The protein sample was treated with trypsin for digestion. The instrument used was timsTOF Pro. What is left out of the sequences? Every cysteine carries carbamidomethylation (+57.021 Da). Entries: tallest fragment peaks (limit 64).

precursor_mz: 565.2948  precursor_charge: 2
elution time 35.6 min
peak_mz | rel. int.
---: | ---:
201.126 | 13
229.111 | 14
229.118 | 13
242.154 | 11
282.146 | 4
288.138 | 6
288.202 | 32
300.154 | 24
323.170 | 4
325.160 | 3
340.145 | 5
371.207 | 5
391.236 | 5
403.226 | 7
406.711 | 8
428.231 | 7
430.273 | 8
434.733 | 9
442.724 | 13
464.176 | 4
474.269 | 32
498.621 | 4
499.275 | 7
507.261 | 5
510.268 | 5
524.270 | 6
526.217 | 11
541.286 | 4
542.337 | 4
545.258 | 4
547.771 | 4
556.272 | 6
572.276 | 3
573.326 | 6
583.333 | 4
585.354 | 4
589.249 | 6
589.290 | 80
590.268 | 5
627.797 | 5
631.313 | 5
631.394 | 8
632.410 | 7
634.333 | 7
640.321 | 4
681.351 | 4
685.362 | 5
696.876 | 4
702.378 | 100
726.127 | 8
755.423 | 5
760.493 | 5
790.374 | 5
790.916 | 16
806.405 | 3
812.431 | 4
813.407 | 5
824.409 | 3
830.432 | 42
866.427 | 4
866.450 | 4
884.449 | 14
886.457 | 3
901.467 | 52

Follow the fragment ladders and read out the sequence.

The precursor has m/z 565.2948 and charge 2+, which gives a neutral mass of 1128.575 Da.

y ions read from the C-terminal end; the starting point is water plus a proton (19.018):
y2 288.202: +269.184 = a gap that fits L/I + R (order open)
y3 403.226: +115.024 = D
y4 474.269: +71.043 = A
y5 589.290: +115.021 = D
y6 702.378: +113.088 = L/I
y7 830.432: +128.054 = Q
y8 901.467: +71.035 = A
Intact peptide (MH+) less the final y ion: 228.12 = a gap that fits D + L/I, or E + V (order open)

The b series goes from the N-terminus, and its starting value is a proton (1.007):
b2 229.118: +228.111 = a gap that fits D + L/I, or E + V, or M + P (order open)
b3 300.154: +71.036 = A

What the steps support is [228.111 Da]AQLDAD[269.184 Da]; they leave the rest open. Read L as L or I.

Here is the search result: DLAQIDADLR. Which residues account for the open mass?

228.111 Da is DL, whose residues add up to 228.111.
269.184 Da is LR, whose residues add up to 269.185.
Its calculated mass is 1128.578 Da, and the precursor gives 1128.575.

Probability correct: 99%
Matched peaks: y2+ +LR at 288.202, y3+ +D at 403.226, y4+ +A at 474.269, y5+ +D at 589.290, y6+ +I at 702.378, y7+ +Q at 830.432, y8+ +A at 901.467, b2+ +DL at 229.118, b3+ +A at 300.154, y5-NH3+ at 572.276, y6-NH3+ at 685.362, y7-H2O+ at 812.431, y7-NH3+ at 813.407, y7-H2O++ at 406.711, y8-NH3+ at 884.449, y8-NH3++ at 442.724, y9-NH3++ at 499.275, b3-H2O+ at 282.146, b5-NH3+ at 524.270, a2+ at 201.126